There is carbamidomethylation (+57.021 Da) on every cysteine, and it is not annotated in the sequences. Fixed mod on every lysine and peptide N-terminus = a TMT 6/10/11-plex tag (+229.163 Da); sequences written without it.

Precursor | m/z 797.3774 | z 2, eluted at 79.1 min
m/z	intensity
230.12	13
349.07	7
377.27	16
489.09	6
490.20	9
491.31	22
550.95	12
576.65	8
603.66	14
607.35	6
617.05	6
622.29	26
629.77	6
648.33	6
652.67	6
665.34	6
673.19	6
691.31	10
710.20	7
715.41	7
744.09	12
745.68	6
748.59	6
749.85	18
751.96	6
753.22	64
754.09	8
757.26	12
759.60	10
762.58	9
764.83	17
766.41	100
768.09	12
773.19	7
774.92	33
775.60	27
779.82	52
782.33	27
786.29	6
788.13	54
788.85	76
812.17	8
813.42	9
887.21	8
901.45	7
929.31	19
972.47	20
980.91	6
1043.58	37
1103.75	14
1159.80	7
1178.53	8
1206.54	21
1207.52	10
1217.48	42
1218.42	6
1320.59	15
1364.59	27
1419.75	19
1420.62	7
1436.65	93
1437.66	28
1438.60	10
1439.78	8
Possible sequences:
#1 FNMCFNYNVR | near certain
Theoretical neutral mass: 1592.7431 Da
Precursor mass error: -1.8 ppm
Intensity explained: 33%
Cleavages seen: 9 of 9
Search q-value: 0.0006
Stretches of unproven order: none
Peak labels: 788.85 (prec-H2O++), 1217.48 (y9), 1043.58 (b6), 782.33 (b4), 622.29 (b3), 491.31 (b2), 1206.54 (b7), 972.47 (y7), 1419.75 (b9), 929.31 (b5), 377.27 (b1), 1320.59 (b8), 1207.52 (b7 isotope), 1178.53 (a7), 1420.62 (b9 isotope), 901.45 (a5), 1218.42 (y9 isotope), 648.33 (y5-NH3), 665.34 (y5)

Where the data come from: The sample was sourced from Homo sapiens. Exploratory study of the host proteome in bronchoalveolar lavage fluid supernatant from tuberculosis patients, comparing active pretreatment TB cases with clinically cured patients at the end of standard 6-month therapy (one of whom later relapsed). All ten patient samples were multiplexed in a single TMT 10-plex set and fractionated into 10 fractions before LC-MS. Conditions of this sample: material: bronchoalveolar lavage fluid supernatant; mixed groups: active TB pretreatment and end of treatment in one TMT set; extract: albumin and IgG depleted, C18 StageTip fractionated peptides; fraction: fraction 10. Digestion of the proteins employed trypsin. Measured on Orbitrap Fusion Lumos (CID). Fragment masses are of low resolution, good to about 0.5 m/z.